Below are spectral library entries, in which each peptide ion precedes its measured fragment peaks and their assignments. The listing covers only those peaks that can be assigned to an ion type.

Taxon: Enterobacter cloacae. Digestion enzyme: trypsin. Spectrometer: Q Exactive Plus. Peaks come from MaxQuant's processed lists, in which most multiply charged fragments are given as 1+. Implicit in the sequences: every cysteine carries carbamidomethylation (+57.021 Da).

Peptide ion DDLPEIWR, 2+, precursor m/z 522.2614
#1 84.045;66 Imm-E-H2O
#2 86.097;1000 Imm-L/I
#3 102.056;48 Imm-E
#4 175.119;141 y(1)
#5 203.067;83 a(2)
#6 231.062;112 b(2)
#7 340.187;29 int LPE
#8 361.201;30 y(2)
#9 474.283;90 y(3)
#10 603.331;120 y(4)
#11 700.380;851 y(5)
Posterior probability: 99%

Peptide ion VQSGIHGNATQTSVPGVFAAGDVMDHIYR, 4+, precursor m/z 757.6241
#1 211.108;24 b(2)-NH3
#2 212.103;22 int TQ-H2O
#3 228.135;72 b(2)
#4 230.114;22 int TQ
#5 254.150;149 int VPG
#6 338.183;43 y(2)
#7 401.219;60 int PGVF
#8 451.268;23 y(3)
#9 472.257;64 int PGVFA
#10 538.272;33 b(11)-H2O++
#11 543.296;49 int PGVFAA
#12 588.326;168 y(4)
#13 588.782;72 y(10)++
#14 622.333;24 b(6)
#15 703.354;62 y(5)
#16 738.363;29 y(13)-H2O++
#17 793.393;28 b(8)
#18 834.395;129 y(6)
#19 864.433;75 b(9)
#20 933.463;151 y(7)
#21 947.471;107 b(10)-H2O
#22 965.480;73 b(10)
#23 1048.494;73 y(8)
#24 1093.540;111 b(11)
#25 1105.510;346 y(9)
#26 1176.550;300 y(10)
#27 1194.594;28 b(12)
#28 1247.588;363 y(11)
#29 1263.611;161 b(13)-H2O
#30 1281.622;39 b(13)
#31 1362.679;86 b(14)-H2O
#32 1380.689;52 b(14)
#33 1394.656;323 y(12)
#34 1493.721;38 y(13)
#35 1550.747;74 y(14)
#36 1629.793;55 y(15)-H2O
#37 1647.798;1000 y(15)
#38 1746.876;29 y(16)
Posterior probability: 99%

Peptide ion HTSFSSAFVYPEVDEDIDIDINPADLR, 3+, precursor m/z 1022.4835
#1 227.102;155 int PE
#2 229.117;37 int EV
#3 288.203;411 y(2)
#4 326.171;116 int PEV
#5 344.144;52 int EVD
#6 360.103;52 int DED
#7 390.164;61 int YPE
#8 403.230;41 y(3)
#9 441.198;160 int PEVD
#10 489.232;43 int VYPE
#11 560.245;38 b(5)
#12 570.237;64 int PEVDE
#13 571.321;385 y(5)
#14 685.264;251 int PEVDED
#15 685.362;365 y(6)
#16 690.323;39 a(7)
#17 700.301;125 b(7)-H2O
#18 718.315;195 b(7)
#19 837.389;87 a(8)
#20 847.373;58 b(8)-H2O
#21 865.383;450 b(8)
#22 936.457;115 a(9)
#23 946.440;177 b(9)-H2O
#24 964.451;942 b(9)
#25 1026.564;297 y(9)
#26 1099.522;134 a(10)
#27 1109.503;175 b(10)-H2O
#28 1124.556;48 y(10)-NH3
#29 1127.515;1000 b(10)
#30 1141.586;740 y(10)
#31 1254.673;201 y(11)
#32 1353.613;111 b(12)
#33 1369.694;200 y(12)
#34 1452.680;79 b(13)
#35 1498.735;102 y(13)
#36 1613.766;224 y(14)
#37 1811.776;94 b(16)
#38 1938.931;183 y(17)
#39 2101.997;40 y(18)
Posterior probability: 99%

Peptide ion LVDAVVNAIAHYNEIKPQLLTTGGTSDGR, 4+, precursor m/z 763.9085
#1 286.139;246 int VDA
#2 328.186;207 b(3)
#3 385.207;97 int VDAV
#4 399.224;176 b(4)
#5 434.203;153 y(4)
#6 649.288;204 y(7)
#7 750.337;191 y(8)
#8 851.386;246 y(9)
#9 852.440;194 y(24)+++
#10 885.480;115 y(25)+++
#11 964.472;314 y(10)
#12 975.507;73 y(18)++
#13 1077.559;171 y(11)
#14 1079.553;193 y(20)++
#15 1171.620;88 y(22)++
#16 1284.658;94 y(13)-H2O
#17 1302.668;1000 y(13)
#18 2087.055;341 y(19)
#19 2271.177;173 y(21)
#20 2456.258;335 y(23)
#21 2555.330;174 y(24)
#22 2556.330;397 y(24) isotope
#23 2725.437;182 y(26)
#24 2822.429;117 y(27)-H2O
#25 2840.460;857 y(27)
Posterior probability: 99%